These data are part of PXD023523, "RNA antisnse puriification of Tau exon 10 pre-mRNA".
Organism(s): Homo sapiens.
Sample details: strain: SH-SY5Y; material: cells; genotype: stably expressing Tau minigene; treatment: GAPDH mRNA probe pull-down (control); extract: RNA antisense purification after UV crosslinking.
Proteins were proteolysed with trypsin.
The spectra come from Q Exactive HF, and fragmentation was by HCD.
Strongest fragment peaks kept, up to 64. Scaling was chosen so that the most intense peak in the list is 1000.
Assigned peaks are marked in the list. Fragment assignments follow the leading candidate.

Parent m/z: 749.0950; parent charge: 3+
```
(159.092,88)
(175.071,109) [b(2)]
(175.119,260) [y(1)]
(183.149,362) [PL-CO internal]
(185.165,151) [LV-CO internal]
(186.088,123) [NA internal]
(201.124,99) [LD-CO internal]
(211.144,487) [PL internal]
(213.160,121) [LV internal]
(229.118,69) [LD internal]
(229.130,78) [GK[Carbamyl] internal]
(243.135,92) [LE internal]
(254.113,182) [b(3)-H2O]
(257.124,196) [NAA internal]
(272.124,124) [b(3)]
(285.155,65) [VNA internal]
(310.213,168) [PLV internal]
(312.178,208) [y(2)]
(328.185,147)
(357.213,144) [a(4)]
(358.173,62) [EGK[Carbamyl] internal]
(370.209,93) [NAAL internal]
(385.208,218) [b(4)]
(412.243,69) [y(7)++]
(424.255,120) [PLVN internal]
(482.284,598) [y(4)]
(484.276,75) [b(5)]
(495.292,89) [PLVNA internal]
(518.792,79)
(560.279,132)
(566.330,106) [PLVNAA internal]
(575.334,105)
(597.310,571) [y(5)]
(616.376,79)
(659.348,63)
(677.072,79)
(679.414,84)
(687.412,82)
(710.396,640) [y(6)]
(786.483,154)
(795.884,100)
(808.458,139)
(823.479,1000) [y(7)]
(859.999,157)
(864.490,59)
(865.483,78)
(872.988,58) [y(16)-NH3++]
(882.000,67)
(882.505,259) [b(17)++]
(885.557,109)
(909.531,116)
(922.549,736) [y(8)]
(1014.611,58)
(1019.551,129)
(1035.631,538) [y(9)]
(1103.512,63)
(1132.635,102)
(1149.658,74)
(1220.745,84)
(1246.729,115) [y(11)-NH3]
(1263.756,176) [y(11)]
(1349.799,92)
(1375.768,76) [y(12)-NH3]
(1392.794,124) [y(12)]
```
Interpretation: SSPLVNAALEGK[Carbamyl]LVLLDGIHR
Conf.: 90%
Other contenders: none found
Modifications: carbamylation on K12 | Molecular formula: C99H169N29O30 | Calculated monoisotopic mass: 2244.2590 Da | Precursor mass error: +1.8 ppm | Bond coverage: 14 of 20 | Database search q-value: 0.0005 | Measured neutral mass: 2244.263 Da